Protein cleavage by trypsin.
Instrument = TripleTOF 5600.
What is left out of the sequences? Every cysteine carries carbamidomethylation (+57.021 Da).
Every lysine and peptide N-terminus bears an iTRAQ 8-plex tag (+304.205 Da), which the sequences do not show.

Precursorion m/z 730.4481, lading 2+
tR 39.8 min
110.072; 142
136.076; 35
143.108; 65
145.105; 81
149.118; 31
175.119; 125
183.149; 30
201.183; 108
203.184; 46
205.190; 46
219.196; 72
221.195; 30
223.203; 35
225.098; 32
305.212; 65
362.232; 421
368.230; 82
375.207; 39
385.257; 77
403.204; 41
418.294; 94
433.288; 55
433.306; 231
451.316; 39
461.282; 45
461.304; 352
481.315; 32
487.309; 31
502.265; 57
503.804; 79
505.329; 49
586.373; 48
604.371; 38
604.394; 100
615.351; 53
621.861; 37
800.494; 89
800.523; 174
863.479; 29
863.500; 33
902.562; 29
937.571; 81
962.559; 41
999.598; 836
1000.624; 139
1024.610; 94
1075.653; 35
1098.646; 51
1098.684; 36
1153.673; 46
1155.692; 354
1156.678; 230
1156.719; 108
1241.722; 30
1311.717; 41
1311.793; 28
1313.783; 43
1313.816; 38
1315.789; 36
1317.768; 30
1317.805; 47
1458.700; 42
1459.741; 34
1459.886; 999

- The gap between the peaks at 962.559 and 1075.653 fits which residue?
  The residue mass of leucine or isoleucine (L/I) is 113.084, which matches the gap of 113.094.

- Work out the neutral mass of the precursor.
  Take the m/z, subtract 1.00728, multiply what remains by 2, and you get 1458.882 Da.

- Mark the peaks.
  175.119: y1; 305.212: cleaved tag; 362.232: b1; 368.230: y3-17; 385.257: y3; 433.306: a2; 461.304: b2; 481.315: y4-17; 502.265: PTGFV internal; 615.351: PTGFVL internal; 863.500: b6; 902.562: y8; 962.559: b7; 999.598: y9; 1075.653: b8; 1098.684: y10

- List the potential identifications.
  GVPTGFVLPIR (confidence 99%)

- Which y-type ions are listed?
  y1, y3, y8, y9 and y10.

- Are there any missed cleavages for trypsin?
  None were missed.

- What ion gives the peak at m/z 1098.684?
  m/z 1098.684: y10, the last 10 residues (VPTGFVLPIR), charge 1+.